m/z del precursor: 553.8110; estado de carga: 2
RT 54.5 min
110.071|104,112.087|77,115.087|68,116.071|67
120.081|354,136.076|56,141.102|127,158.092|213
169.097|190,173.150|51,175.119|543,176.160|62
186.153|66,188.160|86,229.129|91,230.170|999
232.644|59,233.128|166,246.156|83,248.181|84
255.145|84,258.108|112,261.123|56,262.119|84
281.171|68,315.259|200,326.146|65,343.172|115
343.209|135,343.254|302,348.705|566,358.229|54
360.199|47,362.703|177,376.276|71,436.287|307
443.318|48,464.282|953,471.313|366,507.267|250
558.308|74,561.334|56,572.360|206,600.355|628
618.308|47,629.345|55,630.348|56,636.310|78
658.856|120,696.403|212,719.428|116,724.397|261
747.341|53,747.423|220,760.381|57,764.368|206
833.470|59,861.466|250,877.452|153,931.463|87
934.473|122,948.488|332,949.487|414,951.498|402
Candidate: [TMT6plex]-LQEFNAR
P(correct): 99%
Mods: a TMT 6/10/11-plex tag on the N-terminus; Bond coverage: 6 of 6; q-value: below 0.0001; Protein match: Calcium/calmodulin-dependent protein kinase type IV (Camk4, P08414); Location: 313-319; Precursor neutral mass: 1105.607 Da
What each peak is: 230.170 intact tag, 600.355 b3, 175.119 y1, 471.313 b2, 120.081 Imm-F, 343.254 b1, 861.466 b5, 507.267 y4, 747.423 b4, 158.092 y1-17, 764.368 y6, 572.360 a3, 315.259 a1, 719.428 a4, 343.172 y3-17, 229.129 y2-17, 246.156 y2, 636.310 y5, 112.087 Imm-R-17, 833.470 a5, 747.341 y6-17, 443.318 a2, 360.199 y3

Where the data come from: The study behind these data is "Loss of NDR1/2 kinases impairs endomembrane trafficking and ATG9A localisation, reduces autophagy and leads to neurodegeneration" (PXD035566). The sample comes from Mus musculus. Hippocampus lysis, trypsin digestion, TMT 10-plex labelling, pooling, C18 cleanup, sequential TiO2/Fe-NTA phosphoenrichment (flow-through for total proteome), high-pH reversed-phase fractionation; DDA on Orbitrap Eclipse with HCD MS2 or SPS MS3. Conditions of this sample: strain: C57BL/6J background; material: hippocampus; time: postnatal day 20; extract: total proteome (phospho-enrichment flow-through), high-pH reversed-phase fraction; tmt mix: 5 control and 5 Ndr1/2 double knockout hippocampi; fraction: high-pH fraction 4. Proteolysis was carried out with trypsin. MS2 spectra: HCD, acquired on Orbitrap Eclipse.